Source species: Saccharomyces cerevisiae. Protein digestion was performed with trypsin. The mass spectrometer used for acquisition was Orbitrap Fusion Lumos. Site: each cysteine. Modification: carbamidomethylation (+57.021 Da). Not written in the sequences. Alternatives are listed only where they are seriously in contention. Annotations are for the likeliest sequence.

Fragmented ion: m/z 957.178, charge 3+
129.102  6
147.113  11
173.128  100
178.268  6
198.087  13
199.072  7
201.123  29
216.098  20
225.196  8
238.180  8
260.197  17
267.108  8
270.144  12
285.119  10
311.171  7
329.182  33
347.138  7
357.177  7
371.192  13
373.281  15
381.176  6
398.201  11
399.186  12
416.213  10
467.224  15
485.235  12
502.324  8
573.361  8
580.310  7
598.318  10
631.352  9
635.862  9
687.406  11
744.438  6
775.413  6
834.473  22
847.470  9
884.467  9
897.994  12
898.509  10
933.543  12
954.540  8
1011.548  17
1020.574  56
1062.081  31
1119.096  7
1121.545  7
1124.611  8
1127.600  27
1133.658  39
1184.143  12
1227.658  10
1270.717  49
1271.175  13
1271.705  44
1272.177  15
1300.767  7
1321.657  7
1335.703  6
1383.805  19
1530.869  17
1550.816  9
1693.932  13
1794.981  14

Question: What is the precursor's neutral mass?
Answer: With 1.00728 as the proton mass, (m/z − 1.00728) × 3 = 2868.512 Da.

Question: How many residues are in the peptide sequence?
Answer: Peptide length = 25 residues.

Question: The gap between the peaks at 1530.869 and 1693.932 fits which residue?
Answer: The gap equals 163.063 and corresponds to tyrosine (Y), which has a residue mass of 163.063.

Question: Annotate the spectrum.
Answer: 147.113 = y1 | 260.197 = y2 | 373.281 = y3 | 502.324 = y4 | 573.361 = y5 | 687.406 = y6 | 834.473 = y7 | 933.543 = y8 | 1020.574 = y9 | 1133.658 = y10 | 1270.717 = y11 | 635.862 = y11++ | 1383.805 = y12 | 1530.869 = y13 | 1693.932 = y14 | 847.470 = y14++ | 1794.981 = y15 | 897.994 = y15++ | 954.540 = y16++ | 1011.548 = y17++ | 1062.081 = y18++ | 1127.600 = y19++ | 1184.143 = y20++ | 1227.658 = y21++ | 1271.175 = y22++ | 201.123 = b2 | 329.182 = b3 | 416.213 = b4 | 129.102 = y1-H2O | 1119.096 = y19-NH3++ | 311.171 = b3-H2O | 398.201 = b4-H2O | 399.186 = b4-NH3 | 485.235 = b5-H2O | 598.318 = b6-H2O | 1321.657 = b12-H2O | 173.128 = a2 | 198.087 = int. QS-H2O | 216.098 = int. QS | 347.138 = int. MTN

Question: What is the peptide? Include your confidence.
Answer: {"SIQSSLMTNLTYFLHLSVFNAELLK": 0.99}